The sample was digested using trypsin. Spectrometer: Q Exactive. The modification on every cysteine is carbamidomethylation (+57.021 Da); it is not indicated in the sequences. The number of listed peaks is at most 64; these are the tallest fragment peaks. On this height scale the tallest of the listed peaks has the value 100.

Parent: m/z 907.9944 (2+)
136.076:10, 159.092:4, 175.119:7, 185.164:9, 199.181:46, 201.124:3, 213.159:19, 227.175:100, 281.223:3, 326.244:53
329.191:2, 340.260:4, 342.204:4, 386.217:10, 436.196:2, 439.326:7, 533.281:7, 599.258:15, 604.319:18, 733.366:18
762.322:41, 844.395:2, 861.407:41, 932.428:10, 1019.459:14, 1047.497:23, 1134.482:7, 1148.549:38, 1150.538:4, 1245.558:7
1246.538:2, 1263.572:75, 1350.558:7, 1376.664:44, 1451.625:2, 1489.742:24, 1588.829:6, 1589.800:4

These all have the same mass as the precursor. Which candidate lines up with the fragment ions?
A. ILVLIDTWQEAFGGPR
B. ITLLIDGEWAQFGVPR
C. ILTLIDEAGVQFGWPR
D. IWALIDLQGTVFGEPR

Answer: A (ILVLIDTWQEAFGGPR). The matched b and y ions number 16 for A, 1 for B, 3 for C and 1 for D.

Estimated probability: 99%
What each peak is:
227.18,b2
1263.57,y11
326.24,b3
199.18,a2
1376.66,y12
861.41,y8
1148.55,y10
1489.74,y13
1047.50,y9
213.16,int LV
604.32,y6
733.37,y7
386.22,y4
185.16,int LV-CO
439.33,b4
1245.56,y11-H2O
175.12,y1
533.28,y5
1588.83,y14
342.20,int LID
159.09,imm. W
844.40,y8-NH3
1246.54,y11-NH3
329.19,y3